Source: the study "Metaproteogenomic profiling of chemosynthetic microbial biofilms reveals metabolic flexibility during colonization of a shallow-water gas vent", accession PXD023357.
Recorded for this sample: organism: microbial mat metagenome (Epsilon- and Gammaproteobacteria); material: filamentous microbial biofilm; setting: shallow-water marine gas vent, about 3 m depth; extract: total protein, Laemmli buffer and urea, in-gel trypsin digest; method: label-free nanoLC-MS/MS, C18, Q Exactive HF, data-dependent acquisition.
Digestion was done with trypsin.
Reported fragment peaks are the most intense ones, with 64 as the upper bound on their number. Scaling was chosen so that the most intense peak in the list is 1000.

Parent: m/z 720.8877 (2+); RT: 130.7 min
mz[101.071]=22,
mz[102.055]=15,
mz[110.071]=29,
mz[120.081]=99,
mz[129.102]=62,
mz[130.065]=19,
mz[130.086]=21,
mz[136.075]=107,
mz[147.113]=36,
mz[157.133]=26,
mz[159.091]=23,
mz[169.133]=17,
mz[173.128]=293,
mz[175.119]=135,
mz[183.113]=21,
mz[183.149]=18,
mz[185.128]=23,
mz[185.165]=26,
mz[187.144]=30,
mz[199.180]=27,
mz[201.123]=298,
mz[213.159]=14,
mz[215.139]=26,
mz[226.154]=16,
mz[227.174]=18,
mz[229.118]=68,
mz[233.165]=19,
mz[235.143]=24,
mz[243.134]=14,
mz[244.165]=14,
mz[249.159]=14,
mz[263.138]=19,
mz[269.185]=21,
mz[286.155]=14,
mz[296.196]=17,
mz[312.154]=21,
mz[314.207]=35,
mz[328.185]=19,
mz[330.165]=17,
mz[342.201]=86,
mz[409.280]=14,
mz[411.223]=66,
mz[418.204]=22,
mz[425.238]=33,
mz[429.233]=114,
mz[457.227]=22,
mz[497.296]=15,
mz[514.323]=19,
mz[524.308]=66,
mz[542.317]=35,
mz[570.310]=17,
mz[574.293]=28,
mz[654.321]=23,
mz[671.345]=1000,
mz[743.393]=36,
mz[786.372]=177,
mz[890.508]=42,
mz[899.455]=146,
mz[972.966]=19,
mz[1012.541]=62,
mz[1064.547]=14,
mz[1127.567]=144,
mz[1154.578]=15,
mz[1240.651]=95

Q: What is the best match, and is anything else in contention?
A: TVIDLLDPGVQDR
Reliability: 0.99

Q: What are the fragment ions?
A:
175.119	y1
418.204	y3
574.293	y5
671.345	y6
786.372	y7
899.455	y8
1012.541	y9
1127.567	y10
1240.651	y11
201.123	b2
314.207	b3
429.233	b4
542.317	b5
654.321	y6-NH3
183.113	b2-H2O
296.196	b3-H2O
411.223	b4-H2O
524.308	b5-H2O
173.128	a2
514.323	a5
185.165	internal VI-CO
199.180	internal LL-CO
213.159	internal VI
227.174	internal LL
229.118	internal ID
328.185	internal VID
342.201	internal IDL
457.227	internal DLLD
101.071	Imm-Q